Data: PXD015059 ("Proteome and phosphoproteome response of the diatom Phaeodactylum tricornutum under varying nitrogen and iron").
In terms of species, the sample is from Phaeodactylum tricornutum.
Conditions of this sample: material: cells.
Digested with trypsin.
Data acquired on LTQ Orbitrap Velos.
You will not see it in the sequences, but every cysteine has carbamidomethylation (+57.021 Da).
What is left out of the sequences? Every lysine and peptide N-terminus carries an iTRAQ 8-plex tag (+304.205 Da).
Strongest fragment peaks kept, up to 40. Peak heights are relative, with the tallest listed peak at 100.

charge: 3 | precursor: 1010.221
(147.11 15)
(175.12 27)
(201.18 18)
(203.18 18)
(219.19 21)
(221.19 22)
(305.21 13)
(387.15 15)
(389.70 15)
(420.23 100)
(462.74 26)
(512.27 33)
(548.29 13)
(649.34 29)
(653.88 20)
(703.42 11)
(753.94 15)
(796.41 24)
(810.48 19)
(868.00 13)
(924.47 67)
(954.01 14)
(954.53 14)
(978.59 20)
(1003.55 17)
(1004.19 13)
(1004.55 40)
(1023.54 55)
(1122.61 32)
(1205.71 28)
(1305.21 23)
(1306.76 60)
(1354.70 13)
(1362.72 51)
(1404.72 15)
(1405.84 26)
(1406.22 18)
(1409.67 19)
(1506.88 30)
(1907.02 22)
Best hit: N[Deamidated]GATFQVVGDDLTVTNIEKIER (0.99)
Theoretical neutral mass: 3027.6338 Da
Explained intensity: 72%
Bonds covered: 15 of 21
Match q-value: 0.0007
Protein match: phosphopyruvate hydratase (Q5WQL9)
Residues: 294-315
Protein's organism: Phaeodactylum tricornutum
Order not shown by the fragments: G2-A3, G9-D10, N16-I17, E18-E21
Marked peaks: 420.23 is b1, 924.47 is b6, 1306.76 is y8, 1023.54 is b7, 1004.55 is precursor-NH3+++, 1122.61 is b8, 1506.88 is y10, 649.34 is b4, 1205.71 is y7, 175.12 is y1, 1405.84 is y9, 796.41 is b5, 1305.21 is y21++, 1907.02 is y14, 653.88 is y8++, 978.59 is y5, 1409.67 is b11, 810.48 is y11++, 1003.55 is y15++, 387.15 is int(VGDD), 753.94 is y10++, 954.01 is y14++, 548.29 is b3, 305.21 is whole tag, 868.00 is y12++, 703.42 is y9++